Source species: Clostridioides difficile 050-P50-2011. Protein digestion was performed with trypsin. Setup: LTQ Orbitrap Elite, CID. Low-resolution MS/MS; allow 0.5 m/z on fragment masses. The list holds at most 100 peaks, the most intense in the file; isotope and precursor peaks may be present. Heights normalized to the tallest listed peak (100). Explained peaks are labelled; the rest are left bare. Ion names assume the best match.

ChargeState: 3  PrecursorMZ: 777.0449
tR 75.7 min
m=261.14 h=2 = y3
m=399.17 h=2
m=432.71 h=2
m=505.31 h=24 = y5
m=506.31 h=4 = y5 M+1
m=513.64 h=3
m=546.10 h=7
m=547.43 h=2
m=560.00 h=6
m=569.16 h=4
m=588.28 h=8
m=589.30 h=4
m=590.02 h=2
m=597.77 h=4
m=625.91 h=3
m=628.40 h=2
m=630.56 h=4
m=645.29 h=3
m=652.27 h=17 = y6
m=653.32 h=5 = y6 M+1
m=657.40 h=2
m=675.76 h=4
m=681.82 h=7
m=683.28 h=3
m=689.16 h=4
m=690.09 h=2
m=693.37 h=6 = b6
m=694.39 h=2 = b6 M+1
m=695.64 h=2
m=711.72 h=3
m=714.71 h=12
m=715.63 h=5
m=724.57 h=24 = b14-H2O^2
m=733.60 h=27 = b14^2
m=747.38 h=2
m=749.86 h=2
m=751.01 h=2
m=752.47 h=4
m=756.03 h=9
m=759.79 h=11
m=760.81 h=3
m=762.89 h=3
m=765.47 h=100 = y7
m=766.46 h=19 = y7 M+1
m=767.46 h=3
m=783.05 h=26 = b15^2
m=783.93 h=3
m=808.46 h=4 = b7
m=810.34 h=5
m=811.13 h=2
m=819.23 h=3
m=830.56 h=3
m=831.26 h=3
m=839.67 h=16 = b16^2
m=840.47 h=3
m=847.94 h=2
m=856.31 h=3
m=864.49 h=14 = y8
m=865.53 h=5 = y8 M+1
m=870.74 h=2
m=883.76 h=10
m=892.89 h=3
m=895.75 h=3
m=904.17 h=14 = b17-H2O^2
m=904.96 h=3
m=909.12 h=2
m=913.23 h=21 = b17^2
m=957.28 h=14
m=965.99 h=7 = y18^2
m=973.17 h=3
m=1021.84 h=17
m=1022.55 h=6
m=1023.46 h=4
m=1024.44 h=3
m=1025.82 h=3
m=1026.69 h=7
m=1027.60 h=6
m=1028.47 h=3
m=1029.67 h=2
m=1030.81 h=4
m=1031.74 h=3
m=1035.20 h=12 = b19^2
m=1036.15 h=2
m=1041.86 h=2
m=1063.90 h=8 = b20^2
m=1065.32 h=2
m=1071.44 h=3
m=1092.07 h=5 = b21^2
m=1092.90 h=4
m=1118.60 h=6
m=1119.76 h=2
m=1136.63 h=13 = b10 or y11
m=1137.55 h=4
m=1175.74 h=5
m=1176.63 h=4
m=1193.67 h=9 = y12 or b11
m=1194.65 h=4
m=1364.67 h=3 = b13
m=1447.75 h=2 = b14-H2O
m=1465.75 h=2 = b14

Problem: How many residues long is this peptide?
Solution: It has 22 residues.

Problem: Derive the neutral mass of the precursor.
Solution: Neutral mass: 2328.113 Da; formula: (m/z − 1.00728) × 3.

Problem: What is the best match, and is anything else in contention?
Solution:
#1 GLVEM(+15.99)FDNTIGGNTVLM(+15.99)PFGGK 0.99